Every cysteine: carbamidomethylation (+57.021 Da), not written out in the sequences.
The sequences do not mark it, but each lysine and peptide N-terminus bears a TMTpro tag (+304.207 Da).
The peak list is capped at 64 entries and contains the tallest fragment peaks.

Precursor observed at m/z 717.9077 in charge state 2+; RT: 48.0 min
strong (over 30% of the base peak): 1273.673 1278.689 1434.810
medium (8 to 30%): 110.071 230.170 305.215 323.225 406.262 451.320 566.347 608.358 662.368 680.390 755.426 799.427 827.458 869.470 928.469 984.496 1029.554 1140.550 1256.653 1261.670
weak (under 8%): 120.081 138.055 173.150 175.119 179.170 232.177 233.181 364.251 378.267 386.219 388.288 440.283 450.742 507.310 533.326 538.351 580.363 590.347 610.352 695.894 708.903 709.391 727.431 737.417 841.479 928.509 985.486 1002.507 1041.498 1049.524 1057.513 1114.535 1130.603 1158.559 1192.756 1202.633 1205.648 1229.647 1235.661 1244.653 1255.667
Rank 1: TTTFNDK
Chance of being right: 99%
Modifications: only the fixed ones | Precursor mass error: -0.2 ppm | Cleavages seen: 6 of 6 | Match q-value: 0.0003 | Measured neutral mass: 1433.801 Da | Stretches of unproven order: none
Fragment annotation: y(1) = 451.32 | y(2) = 566.35 | y(3) = 680.39 | y(4) = 827.46 | y(5) = 928.51 | y(6) = 1029.55 | b(1) = 406.26 | b(2) = 507.31 | b(3) = 608.36 | b(4) = 755.43 | b(5) = 869.47 | b(6) = 984.50 | b(3)-H2O = 590.35 | b(4)-H2O = 737.42 | a(1) = 378.27 | a(3) = 580.36 | a(4) = 727.43 | a(5) = 841.48 | precursor-H2O^2+ = 708.90 | precursor-NH3^2+ = 709.39 | precursor = 1434.81 | imm. F = 120.08 | whole tag = 305.22

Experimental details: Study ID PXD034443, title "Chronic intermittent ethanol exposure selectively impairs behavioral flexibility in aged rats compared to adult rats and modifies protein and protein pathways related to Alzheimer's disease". Biological source: Rattus norvegicus. Sample conditions: material: hippocampus; time: young adult (8 weeks old at start); tmt mix: ethanol gavage and water gavage rats; fraction: 4. The digestion used trypsin. Analysis was carried out on Q Exactive HF.